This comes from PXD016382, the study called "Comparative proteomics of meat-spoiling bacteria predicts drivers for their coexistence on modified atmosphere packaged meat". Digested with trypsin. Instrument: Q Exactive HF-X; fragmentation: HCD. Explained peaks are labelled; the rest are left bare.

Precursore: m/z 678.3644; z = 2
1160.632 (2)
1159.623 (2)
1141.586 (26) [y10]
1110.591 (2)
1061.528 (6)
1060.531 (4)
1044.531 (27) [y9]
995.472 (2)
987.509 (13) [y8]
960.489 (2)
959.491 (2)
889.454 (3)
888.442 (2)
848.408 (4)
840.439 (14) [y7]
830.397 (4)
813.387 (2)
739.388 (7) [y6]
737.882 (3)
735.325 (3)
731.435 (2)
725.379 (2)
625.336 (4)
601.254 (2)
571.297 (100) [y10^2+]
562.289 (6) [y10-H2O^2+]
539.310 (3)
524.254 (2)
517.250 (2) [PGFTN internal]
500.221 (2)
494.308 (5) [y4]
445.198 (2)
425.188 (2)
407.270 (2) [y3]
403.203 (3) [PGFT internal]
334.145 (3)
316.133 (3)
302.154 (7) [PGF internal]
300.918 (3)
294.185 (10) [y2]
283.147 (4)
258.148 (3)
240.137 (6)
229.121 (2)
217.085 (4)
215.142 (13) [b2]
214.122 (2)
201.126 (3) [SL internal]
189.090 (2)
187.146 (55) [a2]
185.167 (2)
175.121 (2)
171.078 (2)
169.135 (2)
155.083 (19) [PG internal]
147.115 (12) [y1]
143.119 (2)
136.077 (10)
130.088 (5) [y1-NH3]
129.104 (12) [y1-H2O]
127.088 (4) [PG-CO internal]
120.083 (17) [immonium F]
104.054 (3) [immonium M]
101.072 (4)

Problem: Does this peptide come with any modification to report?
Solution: None.

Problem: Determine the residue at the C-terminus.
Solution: It is lysine (K).

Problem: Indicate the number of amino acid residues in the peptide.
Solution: Residues: 12.

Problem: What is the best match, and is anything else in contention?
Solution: TLPGFTNMSLFK
Match confidence: 99%

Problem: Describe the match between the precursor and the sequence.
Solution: The calculated m/z equals 678.3550; accordingly, the error equals +13.8 ppm.